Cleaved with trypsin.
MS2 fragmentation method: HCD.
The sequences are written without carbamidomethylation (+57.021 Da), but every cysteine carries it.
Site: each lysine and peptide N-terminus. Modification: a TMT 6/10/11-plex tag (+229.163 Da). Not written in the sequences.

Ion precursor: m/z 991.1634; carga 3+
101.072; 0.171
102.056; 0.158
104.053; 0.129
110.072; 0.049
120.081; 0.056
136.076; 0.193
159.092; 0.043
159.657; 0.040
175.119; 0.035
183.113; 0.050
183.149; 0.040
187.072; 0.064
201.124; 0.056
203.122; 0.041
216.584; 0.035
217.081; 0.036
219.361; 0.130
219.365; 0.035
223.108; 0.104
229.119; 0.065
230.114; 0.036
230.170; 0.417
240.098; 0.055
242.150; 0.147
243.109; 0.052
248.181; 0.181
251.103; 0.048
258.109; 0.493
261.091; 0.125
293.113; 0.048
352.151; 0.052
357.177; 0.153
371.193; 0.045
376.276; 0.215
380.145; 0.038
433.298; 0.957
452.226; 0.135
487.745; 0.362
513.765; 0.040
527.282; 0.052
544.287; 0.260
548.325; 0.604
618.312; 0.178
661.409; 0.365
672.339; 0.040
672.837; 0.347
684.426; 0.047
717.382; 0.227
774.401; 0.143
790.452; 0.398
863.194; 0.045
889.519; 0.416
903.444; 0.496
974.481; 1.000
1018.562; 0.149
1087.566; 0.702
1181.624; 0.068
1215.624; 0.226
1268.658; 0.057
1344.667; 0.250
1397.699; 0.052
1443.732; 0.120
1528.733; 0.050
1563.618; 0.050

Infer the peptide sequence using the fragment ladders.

Precursor m/z 991.1634 at 3+ works out to 2970.468 Da neutral mass.

From the C-terminus, the y series, with water plus one proton (19.018) as its origin:
y1 376.276: +357.258 = K(+229.16)
y2 433.298: +57.022 = G
y3 548.325: +115.027 = D
y4 661.409: +113.084 = L/I
y5 790.452: +129.043 = E
y6 889.519: +99.067 = V
y7 1018.562: +129.043 = E
y8 1181.624: +163.062 = Y
y9 1268.658: +87.034 = S
y10 1397.699: +129.041 = E
y11 1528.733: +131.034 = M
From the final y ion to the full peptide (MH+): 1442.74 = a gap that this step does not resolve

From a start of one proton (1.007), the b ions read from the N-terminal end:
b? 618.312: +617.305 = a gap that this step does not resolve
b? 717.382: +99.070 = V
b? 774.401: +57.019 = G
b? 903.444: +129.043 = E
b? 974.481: +71.037 = A
b? 1087.566: +113.085 = L/I
b? 1215.624: +128.058 = Q
b? 1344.667: +129.043 = E
b? 1443.732: +99.065 = V

Combined: <gap 617.305>VGEALQEVMESYEVELDGK. These steps give only the mass of each gap. Leu and Ile weigh the same, so both are written L.

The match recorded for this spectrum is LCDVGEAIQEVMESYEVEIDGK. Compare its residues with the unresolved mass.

The gap of 617.305 is (tmt)-LC(cam)D, calculated 617.305.
The peptide's calculated mass is 2970.461 Da.

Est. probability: 99%
Peak labels: 376.276 [y1+] | 433.298 [y2+] | 548.325 [y3+] | 661.409 [y4+] | 790.452 [y5+] | 889.519 [y6+] | 1018.562 [y7+] | 1181.624 [y8+] | 1268.658 [y9+] | 1397.699 [y10+] | 1528.733 [y11+] | 618.312 [b3+] | 717.382 [b4+] | 774.401 [b5+] | 903.444 [b6+] | 974.481 [b7+] | 1087.566 [b8+] | 1215.624 [b9+] | 1344.667 [b10+] | 1443.732 [b11+] | 187.072 [int GE] | 201.124 [int EV-CO] | 217.081 [int ES] | 223.108 [int SY-CO] | 229.119 [int EV] | 230.114 [int QE-CO] | 240.098 [int QE-H2O] | 242.150 [int IQ] | 251.103 [int SY] | 258.109 [int QE] | 261.091 [int ME] | 293.113 [int YE] | 357.177 [int QEV] | 371.193 [int IQE] | 380.145 [int ESY] | 101.072 [imm Q] | 102.056 [imm E] | 104.053 [imm M] | 136.076 [imm Y] | 230.170 [cleaved tag]